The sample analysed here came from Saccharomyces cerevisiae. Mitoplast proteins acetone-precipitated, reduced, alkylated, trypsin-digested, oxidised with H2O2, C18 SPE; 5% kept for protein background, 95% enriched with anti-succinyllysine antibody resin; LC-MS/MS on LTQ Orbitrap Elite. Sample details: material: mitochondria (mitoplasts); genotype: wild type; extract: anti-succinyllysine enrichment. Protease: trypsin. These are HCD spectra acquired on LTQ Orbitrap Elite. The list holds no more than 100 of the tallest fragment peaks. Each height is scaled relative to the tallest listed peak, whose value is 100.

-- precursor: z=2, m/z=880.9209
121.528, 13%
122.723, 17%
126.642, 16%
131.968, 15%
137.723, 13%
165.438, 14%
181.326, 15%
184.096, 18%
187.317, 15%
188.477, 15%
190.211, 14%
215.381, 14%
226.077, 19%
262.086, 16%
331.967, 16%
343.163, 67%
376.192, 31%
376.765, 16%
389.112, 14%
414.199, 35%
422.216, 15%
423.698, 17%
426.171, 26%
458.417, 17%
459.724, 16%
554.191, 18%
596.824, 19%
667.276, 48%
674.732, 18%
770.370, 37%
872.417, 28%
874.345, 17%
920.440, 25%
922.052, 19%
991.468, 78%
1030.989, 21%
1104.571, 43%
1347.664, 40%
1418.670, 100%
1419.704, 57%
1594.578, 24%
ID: NK[Succinyl]ADQLANDTENSIK (very low, 20%) or NK[Succinyl]ADQLANDTENSLK (very low, 20%) or other (low, 60%)
Leucine and isoleucine cannot be told apart here.
Ion assignments under the best match: y13 = 1418.670, y9 = 991.468, b2 = 343.163, y10 = 1104.571, y12 = 1347.664, b6 = 770.370, b3 = 414.199, prec-NH3^2 = 872.417, y8 = 920.440